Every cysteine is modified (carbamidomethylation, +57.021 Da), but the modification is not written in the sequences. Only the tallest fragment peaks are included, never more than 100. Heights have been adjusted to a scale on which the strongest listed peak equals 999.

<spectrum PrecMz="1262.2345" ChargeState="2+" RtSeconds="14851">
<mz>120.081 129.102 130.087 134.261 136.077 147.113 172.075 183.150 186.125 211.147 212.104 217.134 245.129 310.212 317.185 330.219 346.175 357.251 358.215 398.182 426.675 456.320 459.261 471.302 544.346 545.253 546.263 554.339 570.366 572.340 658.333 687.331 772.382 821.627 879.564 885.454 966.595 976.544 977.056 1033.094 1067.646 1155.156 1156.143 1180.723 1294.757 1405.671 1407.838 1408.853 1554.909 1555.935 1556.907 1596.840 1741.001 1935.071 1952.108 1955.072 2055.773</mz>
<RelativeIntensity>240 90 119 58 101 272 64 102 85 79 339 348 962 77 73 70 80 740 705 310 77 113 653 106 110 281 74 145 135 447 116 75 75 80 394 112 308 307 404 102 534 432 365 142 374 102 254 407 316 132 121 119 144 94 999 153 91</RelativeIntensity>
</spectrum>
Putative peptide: ITPFLPNWFINITSPVINVPLK
Posterior probability: 0.99
Modifications: none
Molecular formula: C124H191N27O29
Monoisotopic mass: 2522.4301 Da
Matched intensity: 80%
Backbone bonds with an ion: 15 of 21
Source protein: Transmembrane protein 41B (TMEM41B, Q5BJD5)
Observed mass: 2522.454 Da
Residues the ladder does not order: I1-T2, P3-F4, P6-N7, P15-I17, P20-L21
Matched peaks:
- 1952.108: y17
- 245.129: int. PF
- 357.251: y3
- 358.215: int. PFL
- 459.261: b4
- 1067.646: y10
- 572.340: b5
- 1155.156: y20²⁺
- 1408.853: y13 13C
- 879.564: y8
- 1294.757: y12
- 217.134: int. PF-CO
- 212.104: int. PN
- 1554.909: y14
- 398.182: int. PNW
- 966.595: y9
- 976.544: y17²⁺
- 545.253: int. PNWF
- 147.113: y1
- 1407.838: y13
- 120.081: F immonium
- 554.339: b5-H2O
- 1741.001: y15
- 1180.723: y11
- 570.366: y5
- 130.087: y1-NH3
- 658.333: int. PNWFI
- 456.320: y4
- 544.346: a5
- 1033.094: y18²⁺
- 1935.071: y17-NH3
- 129.102: y1-H2O
- 346.175: int. TPF
- 310.212: int. PVI

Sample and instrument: The sample was obtained from Homo sapiens. Recorded for this sample: material: cell line; clinical group: cervical cancer; strain: ME180C13. Proteolytic enzyme: trypsin. Fragmentation type: HCD.